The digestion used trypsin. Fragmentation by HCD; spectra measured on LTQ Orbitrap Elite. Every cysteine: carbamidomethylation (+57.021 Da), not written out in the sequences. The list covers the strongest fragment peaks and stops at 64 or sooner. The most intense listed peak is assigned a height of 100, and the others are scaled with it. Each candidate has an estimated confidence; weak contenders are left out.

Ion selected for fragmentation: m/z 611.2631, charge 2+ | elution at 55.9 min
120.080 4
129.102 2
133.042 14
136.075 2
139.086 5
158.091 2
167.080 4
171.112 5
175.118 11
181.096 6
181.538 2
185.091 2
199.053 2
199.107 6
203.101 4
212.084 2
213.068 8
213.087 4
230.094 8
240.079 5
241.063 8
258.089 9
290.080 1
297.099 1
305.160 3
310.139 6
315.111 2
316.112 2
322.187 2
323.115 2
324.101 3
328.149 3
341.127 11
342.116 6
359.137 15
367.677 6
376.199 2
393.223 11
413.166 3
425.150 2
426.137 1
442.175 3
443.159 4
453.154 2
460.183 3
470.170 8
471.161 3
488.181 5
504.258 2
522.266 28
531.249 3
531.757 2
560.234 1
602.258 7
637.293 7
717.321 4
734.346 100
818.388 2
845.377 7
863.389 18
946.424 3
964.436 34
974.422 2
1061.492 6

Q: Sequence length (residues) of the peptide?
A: 10 residues in total.

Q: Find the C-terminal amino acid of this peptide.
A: That is arginine (R).

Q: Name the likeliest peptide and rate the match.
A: CPTEPDEAFR
Match probability: 99%

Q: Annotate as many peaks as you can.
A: 734.346 y6, 964.436 y8, 522.266 y4, 863.389 y7, 359.137 b3, 133.042 a1, 393.223 y3, 175.118 y1, 341.127 b3-18, 258.089 b2, 470.170 b4-18, 230.094 a2, 637.293 y5, 602.258 p-18^2, 845.377 y7-18, 181.096 internal PT-18, 1061.492 y9, 310.139 internal PTE-18, 199.107 internal PT, 367.677 y6^2, 240.079 b2-18, 488.181 b4, 171.112 internal PT-28, 717.321 y6-17, 213.087 internal PD, 120.080 immonium F, 305.160 y2-17, 413.166 internal PDEA, 328.149 internal PTE, 946.424 y8-18, 531.249 y9^2, 460.183 a4, 185.091 internal PD-28, 322.187 y2, 316.112 internal DEA, 504.258 y4-18, 158.091 y1-17, 376.199 y3-17, 560.234 internal PDEAF